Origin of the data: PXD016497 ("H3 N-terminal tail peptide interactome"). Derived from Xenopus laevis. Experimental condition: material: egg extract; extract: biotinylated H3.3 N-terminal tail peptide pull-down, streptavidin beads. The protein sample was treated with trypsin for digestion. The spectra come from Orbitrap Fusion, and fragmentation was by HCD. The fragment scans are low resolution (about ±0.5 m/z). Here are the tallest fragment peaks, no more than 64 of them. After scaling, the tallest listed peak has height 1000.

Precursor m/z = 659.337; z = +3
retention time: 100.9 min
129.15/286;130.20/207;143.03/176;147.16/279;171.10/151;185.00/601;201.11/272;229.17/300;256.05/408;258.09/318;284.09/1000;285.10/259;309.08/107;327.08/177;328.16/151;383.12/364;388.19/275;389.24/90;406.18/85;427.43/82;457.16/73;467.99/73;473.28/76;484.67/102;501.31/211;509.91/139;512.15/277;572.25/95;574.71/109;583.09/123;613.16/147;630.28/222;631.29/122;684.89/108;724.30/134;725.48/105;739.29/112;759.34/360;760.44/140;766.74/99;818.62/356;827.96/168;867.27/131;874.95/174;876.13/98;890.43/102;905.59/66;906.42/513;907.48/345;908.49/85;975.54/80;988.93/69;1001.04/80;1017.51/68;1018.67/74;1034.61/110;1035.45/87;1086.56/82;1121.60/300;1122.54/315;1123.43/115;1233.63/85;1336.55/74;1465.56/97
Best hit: (+42.01)-AAVVEAGSQSQFEELLQK (almost certain)
Formula: C86H138N22O31; Calculated monoisotopic mass: 1974.9898 Da; Explained intensity: 53%; Bond coverage: 14 of 17; Observed mass: 1974.989 Da
Assigned peaks:
147.16 → y_1
185.00 → b_2
256.05 → a_3
258.09 → y_2-17
284.09 → b_3
383.12 → b_4
388.19 → y_3
389.24 → y_3 isotope
501.31 → y_4
512.15 → b_5
583.09 → b_6
630.28 → y_5
631.29 → y_5 isotope
724.30 → y_13-17(2+) or y_13-18(2+)
759.34 → y_6
760.44 → y_6 isotope
906.42 → y_7
907.48 → y_7 isotope
1017.51 → y_8-17
1034.61 → y_8
1035.45 → y_8 isotope
1121.60 → y_9
1336.55 → y_11